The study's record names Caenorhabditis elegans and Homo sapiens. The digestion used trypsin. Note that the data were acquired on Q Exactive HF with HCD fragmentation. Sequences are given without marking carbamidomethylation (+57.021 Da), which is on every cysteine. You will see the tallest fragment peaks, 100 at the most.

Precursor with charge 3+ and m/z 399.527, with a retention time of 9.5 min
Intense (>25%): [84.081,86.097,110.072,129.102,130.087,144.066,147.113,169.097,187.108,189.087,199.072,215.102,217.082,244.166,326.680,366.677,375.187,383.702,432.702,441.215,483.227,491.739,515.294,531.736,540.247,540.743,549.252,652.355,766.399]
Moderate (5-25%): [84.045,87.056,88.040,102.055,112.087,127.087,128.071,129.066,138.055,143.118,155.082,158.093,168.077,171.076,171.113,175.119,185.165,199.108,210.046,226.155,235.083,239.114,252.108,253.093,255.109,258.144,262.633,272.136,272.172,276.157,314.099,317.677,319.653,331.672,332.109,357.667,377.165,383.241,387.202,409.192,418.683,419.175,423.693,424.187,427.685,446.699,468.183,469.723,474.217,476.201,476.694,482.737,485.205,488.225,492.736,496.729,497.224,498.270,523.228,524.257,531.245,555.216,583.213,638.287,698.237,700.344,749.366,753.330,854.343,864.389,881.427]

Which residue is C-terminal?
Residue: lysine (K).

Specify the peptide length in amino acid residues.
Its length is 10 residues.

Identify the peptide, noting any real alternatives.
* VDTDNHDRPK (99%)

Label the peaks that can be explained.
147.113 is y1+, 244.166 is y2+, 515.294 is y4+, 652.355 is y5+, 326.680 is y5++, 766.399 is y6+, 383.702 is y6++, 881.427 is y7+, 441.215 is y7++, 491.739 is y8++, 549.252 is y9++, 215.102 is b2+, 129.102 is y1-H2O+, 130.087 is y1-NH3+, 226.155 is y2-H2O+, 383.241 is y3-NH3+, 498.270 is y4-NH3+, 317.677 is y5-H2O++, 749.366 is y6-NH3+, 375.187 is y6-NH3++, 864.389 is y7-NH3+, 432.702 is y7-NH3++, 482.737 is y8-H2O++, 483.227 is y8-NH3++, 540.247 is y9-H2O++, 540.743 is y9-NH3++, 187.108 is a2+, 189.087 is internal DT-CO, 199.072 is internal DT-H2O, 217.082 is internal DT, 252.108 is internal NH, 253.093 is internal HD, 272.136 is internal DR, 314.099 is internal DTD-H2O, 332.109 is internal DTD, 409.192 is internal HDR, 468.183 is internal TDNH, 84.081 is K-NH3 immonium, 87.056 is N immonium, 88.040 is D immonium, 110.072 is H immonium, 112.087 is R-NH3 immonium

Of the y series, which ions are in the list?
y1, y2, y4, y5, y6, y7, y8 and y9.

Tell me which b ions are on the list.
b2.

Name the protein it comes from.
Peptidyl-prolyl cis-trans isomerase (cyn-12, Q18445, Caenorhabditis elegans), residues 143 to 152.